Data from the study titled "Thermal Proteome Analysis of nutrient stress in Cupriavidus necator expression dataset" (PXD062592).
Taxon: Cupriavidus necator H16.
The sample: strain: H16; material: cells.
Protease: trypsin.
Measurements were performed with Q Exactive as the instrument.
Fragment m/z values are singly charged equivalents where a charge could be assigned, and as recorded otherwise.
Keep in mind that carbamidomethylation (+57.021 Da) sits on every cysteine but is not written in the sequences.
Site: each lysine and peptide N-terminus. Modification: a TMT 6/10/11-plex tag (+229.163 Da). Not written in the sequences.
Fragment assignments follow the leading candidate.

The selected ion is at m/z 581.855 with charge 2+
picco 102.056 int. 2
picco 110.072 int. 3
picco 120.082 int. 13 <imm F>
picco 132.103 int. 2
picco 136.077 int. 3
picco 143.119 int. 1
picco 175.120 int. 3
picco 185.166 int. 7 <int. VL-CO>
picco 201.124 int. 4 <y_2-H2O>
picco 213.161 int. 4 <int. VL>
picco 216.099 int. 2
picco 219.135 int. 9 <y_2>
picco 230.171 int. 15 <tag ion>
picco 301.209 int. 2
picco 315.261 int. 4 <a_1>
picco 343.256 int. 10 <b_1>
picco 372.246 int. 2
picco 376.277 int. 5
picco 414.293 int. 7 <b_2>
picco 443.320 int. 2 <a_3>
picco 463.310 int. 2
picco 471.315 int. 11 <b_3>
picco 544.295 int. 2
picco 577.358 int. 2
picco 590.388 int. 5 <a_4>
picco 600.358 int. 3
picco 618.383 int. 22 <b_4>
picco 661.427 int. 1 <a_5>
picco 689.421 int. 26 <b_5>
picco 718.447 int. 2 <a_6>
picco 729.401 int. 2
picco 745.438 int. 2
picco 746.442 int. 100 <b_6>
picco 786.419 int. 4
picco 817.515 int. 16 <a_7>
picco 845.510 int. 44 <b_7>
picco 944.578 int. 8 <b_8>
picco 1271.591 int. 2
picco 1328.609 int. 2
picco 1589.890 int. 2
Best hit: IAGFAGVVLS
Confidence in the match: high, 99%
Chemical formula: C52[13C]4H92N11[15N]O14
Calculated mass: 1161.6960 Da
Explained intensity: 87%
Backbone bonds with an ion: 8 of 9
Taxon: Cupriavidus necator
Residues whose order the peaks leave open: L9-S10